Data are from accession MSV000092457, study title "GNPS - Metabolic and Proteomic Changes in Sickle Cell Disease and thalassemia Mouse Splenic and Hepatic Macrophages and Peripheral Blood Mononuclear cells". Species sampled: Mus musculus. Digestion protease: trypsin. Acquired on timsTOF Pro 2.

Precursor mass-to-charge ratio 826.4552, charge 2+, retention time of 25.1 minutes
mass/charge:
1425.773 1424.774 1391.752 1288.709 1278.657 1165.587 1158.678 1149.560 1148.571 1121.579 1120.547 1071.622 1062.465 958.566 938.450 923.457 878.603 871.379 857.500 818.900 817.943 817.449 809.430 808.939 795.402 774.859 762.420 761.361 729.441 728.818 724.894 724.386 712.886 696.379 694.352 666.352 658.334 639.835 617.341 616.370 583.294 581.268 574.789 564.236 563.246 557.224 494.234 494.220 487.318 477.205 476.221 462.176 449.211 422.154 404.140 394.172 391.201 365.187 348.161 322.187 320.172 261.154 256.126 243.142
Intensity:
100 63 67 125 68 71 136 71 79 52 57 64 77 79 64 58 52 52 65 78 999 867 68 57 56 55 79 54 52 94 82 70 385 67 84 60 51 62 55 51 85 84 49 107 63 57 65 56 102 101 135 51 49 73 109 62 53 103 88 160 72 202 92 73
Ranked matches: {"QVHESLTQLELINK": 0.99}
Modifications: none; Error: +1.1 ppm; Explained intensity: 70%; Bond coverage: 12 of 13; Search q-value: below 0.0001; Precursor neutral mass: 1650.896 Da
Assigned peaks:
precursor-NH3 2+ 817.94
precursor-H2O 2+ 817.45
y12 2+ 712.89
y2 261.15
y10 1158.68
b4-H2O 476.22
b5-NH3 564.24
b3 365.19
y4 487.32
b4-NH3 477.21
y12 M+1 1425.77
b3-NH3 348.16
b10 2+ 583.29
b6 694.35
b5 581.27
b10-NH3 1148.57
y13 2+ 762.42
y8 958.57
y2-H2O 243.14
b10 1165.59
b11 1278.66
b12 2+ 696.38
b12 1391.75
y7 857.50
b4 494.23
y9 1071.62
b5-H2O 563.25
y12 1424.77
b11 2+ 639.84
a6 666.35
b8 923.46
b7 795.40
y6 729.44
y5 616.37
b10-NH3 2+ 574.79